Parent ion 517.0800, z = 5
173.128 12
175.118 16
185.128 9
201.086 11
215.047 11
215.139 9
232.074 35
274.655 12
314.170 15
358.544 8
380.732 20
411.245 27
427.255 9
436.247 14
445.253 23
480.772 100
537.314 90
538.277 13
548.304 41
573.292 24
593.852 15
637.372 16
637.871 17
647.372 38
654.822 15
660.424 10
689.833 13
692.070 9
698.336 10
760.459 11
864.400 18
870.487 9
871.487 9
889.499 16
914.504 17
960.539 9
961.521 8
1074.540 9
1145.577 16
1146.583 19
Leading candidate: AC(+57.02)FESLRPLAYSLLAEIVHHVR, 0.99
Modified residues: carbamidomethylation on C2
Elemental formula: C117H185N33O31S
Calculated mass: 2580.3635 Da
Precursor mass error: +0.0 ppm
Intensity explained: 89%
Bond coverage: 15 of 21
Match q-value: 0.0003
Measured neutral mass: 2580.364 Da
Order not shown by the fragments: A1-C2, F3-E4, S5-R7, P8-L9, H20-V21
Fragment matches: y8^2 = 480.77, y9^2 = 537.31, y4 = 548.30, y5 = 647.37, b2 = 232.07, y3 = 411.25, b10^2 = 573.29, y7^2 = 445.25, y6^2 = 380.73, b10+i = 1146.58, b7 = 864.40, y11^2+i = 637.87, b10 = 1145.58, y11^2 = 637.37, y7 = 889.50, y1 = 175.12, int LAE = 314.17, b11^2 = 654.82, y10^2 = 593.85, y7-H2O^2 = 436.25, b12-NH3^2 = 689.83, y4^2 = 274.66, y6 = 760.46, int AE = 201.09, b12^2 = 698.34, y7-H2O = 871.49, int LA = 185.13, y18^3 = 692.07, int LLAE = 427.26, y8 = 960.54, b9 = 1074.54, y9^3 = 358.54

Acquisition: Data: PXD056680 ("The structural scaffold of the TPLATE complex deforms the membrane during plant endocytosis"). The sample originates from Arabidopsis thaliana. The digestion used trypsin.